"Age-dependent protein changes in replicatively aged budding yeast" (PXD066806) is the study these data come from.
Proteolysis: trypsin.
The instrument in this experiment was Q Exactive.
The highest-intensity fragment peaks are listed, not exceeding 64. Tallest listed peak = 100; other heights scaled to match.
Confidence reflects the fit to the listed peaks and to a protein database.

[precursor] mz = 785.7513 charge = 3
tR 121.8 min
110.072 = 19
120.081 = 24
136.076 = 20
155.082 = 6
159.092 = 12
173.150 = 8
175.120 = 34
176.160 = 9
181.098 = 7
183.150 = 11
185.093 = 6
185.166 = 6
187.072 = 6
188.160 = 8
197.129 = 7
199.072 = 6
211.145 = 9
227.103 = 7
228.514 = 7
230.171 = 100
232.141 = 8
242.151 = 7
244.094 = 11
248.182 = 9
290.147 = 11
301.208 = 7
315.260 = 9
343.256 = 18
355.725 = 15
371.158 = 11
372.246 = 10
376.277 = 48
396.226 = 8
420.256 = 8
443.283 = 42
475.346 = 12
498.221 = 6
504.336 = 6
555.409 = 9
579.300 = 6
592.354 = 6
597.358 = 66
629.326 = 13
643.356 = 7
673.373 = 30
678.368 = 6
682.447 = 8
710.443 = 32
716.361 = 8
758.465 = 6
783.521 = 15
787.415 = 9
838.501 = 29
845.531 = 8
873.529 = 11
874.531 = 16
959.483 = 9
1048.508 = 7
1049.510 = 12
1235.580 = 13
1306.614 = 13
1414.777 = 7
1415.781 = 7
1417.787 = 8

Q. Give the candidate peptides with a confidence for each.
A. [+229.1629]-AAAPGIQLVAGEGFQSPLEDR, 99%

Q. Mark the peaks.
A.
- y1, 175.120
- y2, 290.147
- y5, 629.326
- y6, 716.361
- y9, 1048.508
- b1, 301.208
- b2, 372.246
- b3, 443.283
- b5, 597.358
- b6, 710.443
- b7, 838.501
- a6, 682.447
- internal GEG, 244.094
- internal PGIQ, 396.226
- Imm-F, 120.081
- cleaved tag, 230.171